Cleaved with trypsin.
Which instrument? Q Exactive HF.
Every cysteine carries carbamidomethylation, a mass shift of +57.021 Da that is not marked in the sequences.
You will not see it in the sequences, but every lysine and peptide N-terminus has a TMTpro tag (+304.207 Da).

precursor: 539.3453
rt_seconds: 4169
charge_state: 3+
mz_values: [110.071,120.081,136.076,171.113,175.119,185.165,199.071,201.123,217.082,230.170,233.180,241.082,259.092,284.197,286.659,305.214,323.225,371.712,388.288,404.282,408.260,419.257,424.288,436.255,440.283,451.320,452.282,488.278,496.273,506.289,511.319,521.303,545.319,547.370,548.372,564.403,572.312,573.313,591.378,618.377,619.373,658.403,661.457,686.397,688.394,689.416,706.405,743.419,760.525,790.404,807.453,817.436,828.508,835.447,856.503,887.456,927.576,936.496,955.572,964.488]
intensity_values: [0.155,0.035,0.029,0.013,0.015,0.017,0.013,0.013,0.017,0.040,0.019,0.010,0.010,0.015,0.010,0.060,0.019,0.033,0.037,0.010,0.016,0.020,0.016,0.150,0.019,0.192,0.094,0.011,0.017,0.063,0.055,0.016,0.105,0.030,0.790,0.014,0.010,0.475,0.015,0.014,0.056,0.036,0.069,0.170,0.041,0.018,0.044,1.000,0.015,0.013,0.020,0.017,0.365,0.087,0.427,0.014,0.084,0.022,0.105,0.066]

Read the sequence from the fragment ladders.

Neutral precursor mass: 1615.014 Da, from m/z 539.3453 at charge 3+.

Here is the y series, read from the C-terminus and starting from water plus a proton (19.018):
y1 451.320: +432.302 = K(+304.21)
y2 548.372: +97.052 = P
y3 661.457: +113.085 = L/I
y4 760.525: +99.068 = V
Delta (MH+ - last y): 855.50 = unidentified residues

b series read N-terminus first; origin at a proton (1.007):
b1 436.255: +435.248 = M with the terminal +304.21
b2 573.313: +137.058 = H
b3 686.397: +113.084 = L/I
b4 743.419: +57.022 = G
b5 856.503: +113.084 = L/I
b6 955.572: +99.069 = V
Subtracting water and the last b ion from MH+: 642.44 = unidentified residues

Match = MHLGLVIPK, mass (calc.) = 1615.014 Da. Note that the steps do not separate L from I.

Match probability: 0.99
Peak assignments: 451.32 is y1, 548.37 is y2, 661.46 is y3, 760.53 is y4, 436.26 is b1, 573.31 is b2, 686.40 is b3, 743.42 is b4, 856.50 is b5, 955.57 is b6, 408.26 is a1, 545.32 is a2, 658.40 is a3, 828.51 is a5, 927.58 is a6, 171.11 is internal LG, 284.20 is internal LGL, 110.07 is Imm-H, 305.21 is intact tag